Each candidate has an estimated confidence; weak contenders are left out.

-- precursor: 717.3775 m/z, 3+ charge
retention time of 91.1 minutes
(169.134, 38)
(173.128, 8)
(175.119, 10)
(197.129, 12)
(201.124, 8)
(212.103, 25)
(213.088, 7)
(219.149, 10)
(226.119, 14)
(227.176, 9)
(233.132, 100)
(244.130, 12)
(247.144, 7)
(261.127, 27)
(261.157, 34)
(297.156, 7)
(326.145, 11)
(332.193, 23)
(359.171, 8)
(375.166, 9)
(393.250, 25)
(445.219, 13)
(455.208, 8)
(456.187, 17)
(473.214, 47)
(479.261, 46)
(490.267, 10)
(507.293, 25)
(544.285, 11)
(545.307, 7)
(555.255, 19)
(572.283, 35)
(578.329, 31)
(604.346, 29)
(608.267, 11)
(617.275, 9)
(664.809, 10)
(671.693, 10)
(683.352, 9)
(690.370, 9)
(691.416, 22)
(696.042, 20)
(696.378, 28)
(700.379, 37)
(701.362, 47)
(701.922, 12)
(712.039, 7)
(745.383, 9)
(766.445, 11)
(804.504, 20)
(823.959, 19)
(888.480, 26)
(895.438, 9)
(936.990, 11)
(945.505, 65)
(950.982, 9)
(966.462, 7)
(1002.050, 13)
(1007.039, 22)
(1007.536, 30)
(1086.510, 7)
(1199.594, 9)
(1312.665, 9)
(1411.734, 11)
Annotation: 173.128 -> internal SI-CO, 197.129 -> b2-CH4SO+, 201.124 -> internal SI, 219.149 -> internal VF-CO, 227.176 -> internal IL, 233.132 -> a2+, 244.130 -> y2-NH3+, 247.144 -> internal VF, 261.127 -> b2+, 261.157 -> y2+, 332.193 -> y3+, 375.166 -> b3+, 479.261 -> y4+, 578.329 -> y5+, 608.267 -> b10-H2O++, 617.275 -> b10++, 664.809 -> b11-H2O++, 691.416 -> y6+, 696.042 -> precursor-CH4SO+++, 696.378 -> precursor-CH4SO+++ isotope, 701.922 -> y12++, 766.445 -> y13++, 804.504 -> y7+, 823.959 -> y14++, 888.480 -> y15++, 1002.050 -> y17++
Suggested sequence: M(ox)LNEDELRESILLVFANK
ID confidence: very high
PTMs: oxidation on M1 | Intensity explained: 44% | Bonds covered: 13 of 17 | Protein: ADP-ribosylation factor (Arf1, D7FGX4) | Position in protein: 110-127 | Species: Ectocarpus siliculosus | Stretches of unproven order: L7-S10, N17-K18

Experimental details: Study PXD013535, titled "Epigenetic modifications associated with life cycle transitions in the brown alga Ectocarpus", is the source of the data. Biological source: Ectocarpus siliculosus. Sample conditions: strain: Ec32; material: histones from isolated nuclei; extract: acid-extracted histones, SDS-PAGE gel band, protease digest. The proteins had been digested by trypsin. Peptides were fragmented with HCD and the spectra were recorded on Q Exactive HF-X.